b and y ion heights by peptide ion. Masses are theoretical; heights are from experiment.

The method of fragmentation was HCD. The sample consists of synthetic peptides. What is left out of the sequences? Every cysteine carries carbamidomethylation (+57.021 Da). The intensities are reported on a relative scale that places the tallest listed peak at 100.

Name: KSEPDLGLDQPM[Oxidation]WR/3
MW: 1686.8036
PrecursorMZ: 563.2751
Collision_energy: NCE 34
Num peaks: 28
173.092 1 b_3++
175.119 19 y_1
216.134 3 b_2
254.620 1 y_3++
279.132 1 b_5++
303.147 39 y_4++
335.674 2 b_6++
345.177 15 b_3
361.198 18 y_2
364.185 3 b_7++
367.176 1 y_5++
420.727 1 b_8++
424.690 1 y_6++
442.230 1 b_4
478.240 1 b_9++
508.234 9 y_3
557.257 36 b_5
605.286 100 y_4
670.341 15 b_6
672.324 1 y_11++
727.362 57 b_7
733.345 16 y_5
840.446 13 b_8
848.372 17 y_6
955.473 14 b_9
961.456 1 y_7
1018.477 2 y_8
1083.532 3 b_10

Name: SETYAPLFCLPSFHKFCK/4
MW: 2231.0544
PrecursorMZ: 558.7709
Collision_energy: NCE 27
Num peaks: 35
147.113 5 y_1
217.082 24 b_2
307.143 3 y_2
318.130 5 b_3
350.845 2 y_8+++
360.187 1 y_5++
433.721 1 y_6++
441.883 6 y_10+++
454.212 5 y_3
477.237 2 y_7++
481.193 4 b_4
490.906 25 y_11+++
525.763 85 y_8++
552.230 36 b_5
560.951 46 y_13+++
582.305 45 y_9++
582.307 45 y_4
584.630 9 y_14+++
649.283 23 b_6
662.320 94 y_10++
672.667 1 y_16+++
719.366 4 y_5
735.855 100 y_11++
762.367 21 b_7
792.397 15 y_12++
840.923 35 y_13++
866.434 2 y_6
876.442 18 y_14++
909.435 4 b_8
953.466 3 y_7
957.973 1 y_15++
1050.519 26 y_8
1069.466 2 b_9
1163.603 3 y_9
1323.634 1 y_10

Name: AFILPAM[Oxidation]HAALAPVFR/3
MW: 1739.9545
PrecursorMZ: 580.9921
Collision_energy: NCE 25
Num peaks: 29
175.119 1 y_1
219.113 27 b_2
259.658 1 y_4++
295.176 1 y_5++
322.187 1 y_2
332.197 28 b_3
421.256 1 y_3
445.281 4 b_4
484.755 1 b_9++
491.285 1 y_9++
518.309 6 y_4
520.273 1 b_10++
564.803 2 y_10++
576.815 1 b_11++
589.346 3 y_5
600.321 3 y_11++
648.848 100 y_12++
702.430 3 y_6
705.390 42 y_13++
761.932 26 y_14++
773.467 4 y_7
835.466 1 y_15++
844.504 2 y_8
981.563 2 y_9
1039.539 1 b_10
1128.598 1 y_10
1152.623 1 b_11
1199.635 1 y_11
1296.688 1 y_12

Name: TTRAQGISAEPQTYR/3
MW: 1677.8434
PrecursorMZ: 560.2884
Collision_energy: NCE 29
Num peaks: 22
175.119 8 y_1
308.164 1 b_6++
332.674 35 y_5++
338.182 4 y_2
364.706 1 b_7++
408.222 6 b_8++
430.241 1 b_4
439.230 8 y_3
443.741 4 b_9++
508.262 1 b_10++
558.299 5 b_5
567.289 9 y_4
615.321 22 b_6
660.831 5 y_12++
664.341 100 y_5
728.405 21 b_7
793.384 11 y_6
815.437 10 b_8
864.421 11 y_7
886.474 16 b_9
951.453 19 y_8
1015.517 18 b_10

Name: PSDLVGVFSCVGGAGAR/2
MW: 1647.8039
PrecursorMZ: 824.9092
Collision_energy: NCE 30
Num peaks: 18
175.119 11 y_1
185.092 10 b_2
300.119 62 b_3
303.178 3 y_3
413.203 60 b_4
488.258 11 y_6
512.271 21 b_5
569.293 11 b_6
587.326 5 y_7
668.361 8 b_7
747.357 9 y_8
834.389 26 y_9
981.457 66 y_10
1080.526 18 y_11
1137.547 100 y_12
1236.615 31 y_13
1349.699 6 y_14
1464.726 8 y_15